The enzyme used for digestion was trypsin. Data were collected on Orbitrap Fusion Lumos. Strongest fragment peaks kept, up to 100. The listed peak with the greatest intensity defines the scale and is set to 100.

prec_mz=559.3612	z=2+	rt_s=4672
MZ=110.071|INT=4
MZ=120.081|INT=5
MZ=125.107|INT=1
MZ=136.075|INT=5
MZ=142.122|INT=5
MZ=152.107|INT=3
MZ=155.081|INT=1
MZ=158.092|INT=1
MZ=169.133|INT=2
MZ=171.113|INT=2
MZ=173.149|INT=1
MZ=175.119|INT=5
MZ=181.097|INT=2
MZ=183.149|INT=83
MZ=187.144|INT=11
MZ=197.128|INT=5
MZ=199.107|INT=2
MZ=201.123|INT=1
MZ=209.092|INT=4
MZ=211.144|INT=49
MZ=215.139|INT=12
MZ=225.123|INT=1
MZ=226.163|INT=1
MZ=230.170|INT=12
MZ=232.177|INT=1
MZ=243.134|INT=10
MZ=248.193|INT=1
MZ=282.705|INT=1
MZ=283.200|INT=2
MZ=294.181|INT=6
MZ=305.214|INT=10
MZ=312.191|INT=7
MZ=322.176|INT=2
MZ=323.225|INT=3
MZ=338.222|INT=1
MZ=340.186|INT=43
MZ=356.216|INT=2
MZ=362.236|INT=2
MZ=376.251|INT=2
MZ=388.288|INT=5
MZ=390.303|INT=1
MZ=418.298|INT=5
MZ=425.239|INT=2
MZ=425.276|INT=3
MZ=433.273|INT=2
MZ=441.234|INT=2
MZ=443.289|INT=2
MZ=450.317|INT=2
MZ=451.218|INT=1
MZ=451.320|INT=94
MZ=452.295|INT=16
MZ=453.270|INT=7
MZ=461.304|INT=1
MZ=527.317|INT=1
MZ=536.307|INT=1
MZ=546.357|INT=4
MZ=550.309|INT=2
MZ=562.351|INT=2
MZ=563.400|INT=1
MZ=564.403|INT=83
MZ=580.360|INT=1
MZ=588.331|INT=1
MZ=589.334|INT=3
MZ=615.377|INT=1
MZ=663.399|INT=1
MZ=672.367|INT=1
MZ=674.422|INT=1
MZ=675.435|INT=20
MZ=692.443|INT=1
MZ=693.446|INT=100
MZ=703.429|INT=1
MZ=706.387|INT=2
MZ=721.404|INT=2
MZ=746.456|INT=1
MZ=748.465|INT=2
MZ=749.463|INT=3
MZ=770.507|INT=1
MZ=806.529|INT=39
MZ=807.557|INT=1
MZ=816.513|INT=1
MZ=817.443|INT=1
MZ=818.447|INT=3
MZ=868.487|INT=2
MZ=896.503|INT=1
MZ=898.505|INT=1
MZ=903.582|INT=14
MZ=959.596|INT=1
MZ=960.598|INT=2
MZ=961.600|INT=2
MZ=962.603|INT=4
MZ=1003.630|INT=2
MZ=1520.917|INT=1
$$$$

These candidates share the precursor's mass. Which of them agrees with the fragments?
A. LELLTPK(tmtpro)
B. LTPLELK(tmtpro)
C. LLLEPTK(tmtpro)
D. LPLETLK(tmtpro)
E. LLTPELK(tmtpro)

Answer B: LTPLELK(tmtpro).

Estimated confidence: confident
Marked peaks:
int(TP-CO): 171.113
int(TP-H2O): 181.097
int(PL-CO): 183.149
a2: 187.144
b2-H2O: 197.128
int(TP): 199.107
int(PL): 211.144
b2: 215.139
int(LE-H2O): 225.123
int(LE): 243.134
b3-H2O: 294.181
intact tag: 305.214
b3: 312.191
int(PLE-H2O): 322.176
int(PLE): 340.186
int(LEL): 356.216
b4: 425.276
int(TPLE): 441.234
y5-H2O^2: 443.289
y1: 451.320
y5^2: 452.295
int(PLEL): 453.270
b5-H2O: 536.307
y2: 564.403
y3-H2O: 675.435
y3: 693.446
y4: 806.529
y5: 903.582